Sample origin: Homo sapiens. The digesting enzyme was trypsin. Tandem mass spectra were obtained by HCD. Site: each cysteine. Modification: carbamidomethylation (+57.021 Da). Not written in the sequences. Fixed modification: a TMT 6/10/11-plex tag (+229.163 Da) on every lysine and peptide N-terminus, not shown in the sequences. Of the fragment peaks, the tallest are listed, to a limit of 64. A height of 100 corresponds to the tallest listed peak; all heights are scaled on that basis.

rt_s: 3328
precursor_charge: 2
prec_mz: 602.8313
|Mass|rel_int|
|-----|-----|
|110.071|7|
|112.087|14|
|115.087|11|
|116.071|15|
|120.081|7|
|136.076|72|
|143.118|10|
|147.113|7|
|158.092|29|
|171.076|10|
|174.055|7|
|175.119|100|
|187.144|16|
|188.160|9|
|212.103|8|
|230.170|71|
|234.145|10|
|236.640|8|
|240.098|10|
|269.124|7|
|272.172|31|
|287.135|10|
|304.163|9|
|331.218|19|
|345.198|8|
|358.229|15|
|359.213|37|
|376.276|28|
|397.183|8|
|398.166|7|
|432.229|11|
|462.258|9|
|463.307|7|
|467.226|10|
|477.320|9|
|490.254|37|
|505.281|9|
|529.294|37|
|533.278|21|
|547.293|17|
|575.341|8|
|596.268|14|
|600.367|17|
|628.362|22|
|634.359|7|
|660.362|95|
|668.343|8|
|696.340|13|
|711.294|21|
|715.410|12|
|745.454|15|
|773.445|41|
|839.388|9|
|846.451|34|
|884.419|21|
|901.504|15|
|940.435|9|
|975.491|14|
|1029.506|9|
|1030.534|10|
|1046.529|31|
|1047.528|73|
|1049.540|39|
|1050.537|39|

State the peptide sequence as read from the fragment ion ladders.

In neutral form, the 2+ precursor at m/z 602.8313 has a mass of 1203.648 Da.

Take water plus a proton (19.018) as the start and read the y series from the C-terminus:
y1 175.119: +156.101 = R
y2 304.163: +129.044 = E
y 715.410: +411.247 = a gap that this step does not resolve
y 846.451: +131.041 = M
Between the last y ion and the whole peptide (MH+): 358.20 = E with the terminal +229.16

Beginning at a proton (1.007), read the b ions from the N-terminus:
b1 359.213: +358.206 = E with the terminal +229.16
b2 490.254: +131.041 = M
b4 660.362: +170.108 = maybe A + V, or G + L/I; order not shown
b5 773.445: +113.083 = L/I
b6 901.504: +128.059 = Q
b7 1030.534: +129.030 = E
From: last b ion; to: whole peptide (MH+ - H2O); difference: 156.11 = R

What the steps support is EM<gap 170.108>LQER; they leave the rest open. L stands for leucine or isoleucine, which have the same mass.

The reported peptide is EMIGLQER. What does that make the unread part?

170.108 Da is IG, whose residues add up to 170.106.
The peptide's calculated mass is 1203.648 Da.

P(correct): 0.98
Fragment assignments: 175.119 [y1 +R]; 304.163 [y2 +E]; 715.410 [y6]; 846.451 [y7 +M]; 359.213 [b1 +E]; 490.254 [b2 +M]; 660.362 [b4 +IG]; 773.445 [b5 +L]; 901.504 [b6 +Q]; 1030.534 [b7 +E]; 158.092 [y1-NH3]; 287.135 [y2-NH3]; 331.218 [a1]; 462.258 [a2]; 575.341 [a3]; 745.454 [a5]; 112.087 [Imm-R-NH3]; 230.170 [whole tag]